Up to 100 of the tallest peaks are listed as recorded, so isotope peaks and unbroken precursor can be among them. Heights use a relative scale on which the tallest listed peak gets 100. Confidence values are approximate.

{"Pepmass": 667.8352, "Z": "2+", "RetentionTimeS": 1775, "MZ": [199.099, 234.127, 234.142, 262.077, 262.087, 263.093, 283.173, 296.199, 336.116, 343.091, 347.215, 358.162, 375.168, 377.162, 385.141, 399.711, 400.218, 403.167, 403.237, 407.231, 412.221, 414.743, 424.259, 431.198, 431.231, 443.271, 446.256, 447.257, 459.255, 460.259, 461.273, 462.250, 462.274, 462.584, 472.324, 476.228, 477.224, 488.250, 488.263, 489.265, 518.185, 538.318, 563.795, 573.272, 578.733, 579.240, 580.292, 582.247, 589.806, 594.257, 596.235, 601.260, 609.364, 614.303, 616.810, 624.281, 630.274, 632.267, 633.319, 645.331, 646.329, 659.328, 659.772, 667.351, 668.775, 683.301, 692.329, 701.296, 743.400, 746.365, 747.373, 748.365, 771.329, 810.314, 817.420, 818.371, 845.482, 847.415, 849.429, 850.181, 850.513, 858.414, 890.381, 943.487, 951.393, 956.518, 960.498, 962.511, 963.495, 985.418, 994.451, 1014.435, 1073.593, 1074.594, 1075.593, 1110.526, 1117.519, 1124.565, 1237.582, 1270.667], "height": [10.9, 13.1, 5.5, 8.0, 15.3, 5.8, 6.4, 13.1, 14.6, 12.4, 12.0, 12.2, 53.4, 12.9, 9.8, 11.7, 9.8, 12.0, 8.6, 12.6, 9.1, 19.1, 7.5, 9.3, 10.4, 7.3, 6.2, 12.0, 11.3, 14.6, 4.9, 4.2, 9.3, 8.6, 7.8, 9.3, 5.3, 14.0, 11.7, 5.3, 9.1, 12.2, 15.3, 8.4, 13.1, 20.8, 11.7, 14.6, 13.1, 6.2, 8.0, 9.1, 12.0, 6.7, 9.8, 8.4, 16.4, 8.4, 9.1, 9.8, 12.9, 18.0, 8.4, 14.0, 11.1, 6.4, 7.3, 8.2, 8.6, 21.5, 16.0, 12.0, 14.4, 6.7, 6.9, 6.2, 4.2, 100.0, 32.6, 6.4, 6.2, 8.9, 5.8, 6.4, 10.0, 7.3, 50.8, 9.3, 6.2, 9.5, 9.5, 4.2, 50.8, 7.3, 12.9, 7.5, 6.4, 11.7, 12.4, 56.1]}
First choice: GGM[+15.9949]ILTNDADIAK
Chance of being right: 99%
Modifications: oxidation on M3; Chemical formula: C55H95N15O21S; Monoisotopic mass: 1333.6548 Da; Error: +0.8 ppm; Explained intensity: 32%; Backbone bonds with an ion: 7 of 12; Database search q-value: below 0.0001; From protein: Serine hydroxymethyltransferase (glyA, Q57DY5); Location: 249-261; Precursor neutral mass: 1333.656 Da
Peak annotations: 446.256 is y4, 746.365 is y7 +NDA, 847.415 is y8 +T, 960.498 is y9 +L, 1073.593 is y10 +I, 262.087 is b3 +GGM[+15.9949], 375.168 is b4 +I, 488.250 is b5 +L, 818.371 is b8 +TND, 1117.519 is b11 +ADI, 614.303 is y6-H2O, 943.487 is y9-NH3, 460.259 is a5, 659.328 is precursor-NH3++, 431.231 is internal GM[+15.9949]IL, 263.093 is b3 13C, 747.373 is y7 13C, 1074.594 is y10 13C

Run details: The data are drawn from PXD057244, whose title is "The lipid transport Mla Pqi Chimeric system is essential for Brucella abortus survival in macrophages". The sample material stems from Brucella abortus. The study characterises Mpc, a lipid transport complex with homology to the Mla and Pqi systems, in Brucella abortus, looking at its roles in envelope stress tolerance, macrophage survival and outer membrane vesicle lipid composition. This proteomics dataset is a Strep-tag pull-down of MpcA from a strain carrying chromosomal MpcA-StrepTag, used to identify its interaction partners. Sample details: material: cell lysate; extract: Strep-tag affinity pull-down of MpcA (MagStrep XT beads). The proteins were cleaved with trypsin. The instrument in this experiment was timsTOF Pro.